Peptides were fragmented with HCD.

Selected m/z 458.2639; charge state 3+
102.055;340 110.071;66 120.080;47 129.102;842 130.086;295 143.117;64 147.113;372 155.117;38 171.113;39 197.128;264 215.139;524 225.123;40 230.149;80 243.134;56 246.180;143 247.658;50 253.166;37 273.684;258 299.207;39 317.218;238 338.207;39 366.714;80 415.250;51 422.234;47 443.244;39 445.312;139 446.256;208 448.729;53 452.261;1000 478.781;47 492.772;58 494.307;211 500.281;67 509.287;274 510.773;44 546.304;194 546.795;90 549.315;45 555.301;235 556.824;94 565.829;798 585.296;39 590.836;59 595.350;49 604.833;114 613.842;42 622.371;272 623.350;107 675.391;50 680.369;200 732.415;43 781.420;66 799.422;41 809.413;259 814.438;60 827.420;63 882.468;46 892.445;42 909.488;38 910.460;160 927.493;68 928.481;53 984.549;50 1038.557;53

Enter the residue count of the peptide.
Residues: 12.

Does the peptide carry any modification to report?
No, there is none to report.

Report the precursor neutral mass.
1371.770 Da, calculated as (m/z − 1.00728) × 3.

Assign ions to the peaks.
a1 = 102.055, y1-H2O = 129.102, y1-NH3 = 130.086, AV-CO internal = 143.117, y1 = 147.113, AV internal = 171.113, a2 = 215.139, b2-H2O = 225.123, TK internal = 230.149, b2 = 243.134, y2 = 246.180, b4-H2O^2+ = 247.658, y5^2+ = 273.684, y3-H2O = 299.207, y3 = 317.218, y6^2+ = 338.207, y7^2+ = 366.714, y11^3+ = 415.250, y8-H2O^2+ = 422.234, y4 = 445.312, prec-H2O^3+ = 452.261, b4-H2O = 494.307, y9-H2O^2+ = 500.281, y9^2+ = 509.287, b10-H2O^2+ = 555.301, y10-H2O^2+ = 556.824, y10^2+ = 565.829, b11-H2O^2+ = 604.833, b11^2+ = 613.842, y11^2+ = 622.371, b5-H2O = 623.350, b6-H2O = 680.369, b7-H2O = 809.413, b7 = 827.420, b8-H2O = 910.460, b8 = 928.481, b9-H2O = 1038.557

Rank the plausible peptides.
ELLREGETKAVK
Estimated probability: 99%
Not ruled out: none in contention